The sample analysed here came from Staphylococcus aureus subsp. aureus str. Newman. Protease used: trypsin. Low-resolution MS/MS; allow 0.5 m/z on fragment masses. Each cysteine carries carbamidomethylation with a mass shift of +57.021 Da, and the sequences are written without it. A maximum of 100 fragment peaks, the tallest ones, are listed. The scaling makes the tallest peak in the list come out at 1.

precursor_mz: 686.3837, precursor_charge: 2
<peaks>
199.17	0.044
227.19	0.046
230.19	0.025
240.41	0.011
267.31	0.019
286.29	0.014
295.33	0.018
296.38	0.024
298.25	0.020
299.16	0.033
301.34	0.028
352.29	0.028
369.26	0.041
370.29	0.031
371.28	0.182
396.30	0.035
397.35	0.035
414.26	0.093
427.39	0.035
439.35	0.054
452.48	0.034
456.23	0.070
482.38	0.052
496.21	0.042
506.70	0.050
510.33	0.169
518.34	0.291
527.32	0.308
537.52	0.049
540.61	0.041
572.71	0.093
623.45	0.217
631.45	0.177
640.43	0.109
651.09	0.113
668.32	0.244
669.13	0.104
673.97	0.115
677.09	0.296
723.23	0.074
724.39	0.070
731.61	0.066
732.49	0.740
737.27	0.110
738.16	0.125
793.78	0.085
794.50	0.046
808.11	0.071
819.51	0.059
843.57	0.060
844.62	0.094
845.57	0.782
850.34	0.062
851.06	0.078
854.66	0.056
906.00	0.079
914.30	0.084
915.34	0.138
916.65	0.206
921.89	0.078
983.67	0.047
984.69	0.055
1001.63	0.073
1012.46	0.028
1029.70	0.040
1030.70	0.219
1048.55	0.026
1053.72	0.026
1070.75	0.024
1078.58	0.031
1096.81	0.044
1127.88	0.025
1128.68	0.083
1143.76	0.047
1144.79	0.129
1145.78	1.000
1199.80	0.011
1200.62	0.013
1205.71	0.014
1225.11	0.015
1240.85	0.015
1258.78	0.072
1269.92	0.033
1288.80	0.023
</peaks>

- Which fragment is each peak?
  371.28 -> y3 +SEK(+8), 518.34 -> y4 +F, 631.45 -> y5 +L, 732.49 -> y6 +T, 845.57 -> y7 +I, 916.65 -> y8 +A, 1030.70 -> y9 +N, 1145.78 -> y10 +D, 1258.78 -> y11 +I, 227.19 -> b2 +II, 456.23 -> b4 +DN, 527.32 -> b5 +A, 640.43 -> b6 +I, 854.66 -> b8 +TL, 1001.63 -> b9 +F, 1128.68 -> y10-NH3, 439.35 -> b4-NH3, 510.33 -> b5-NH3, 623.45 -> b6-NH3, 983.67 -> b9-H2O, 984.69 -> b9-NH3, 1070.75 -> b10-H2O, 1199.80 -> b11-H2O, 199.17 -> a2

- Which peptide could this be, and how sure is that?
  IIDNAITLFSEK(+8)
Reliability: 99%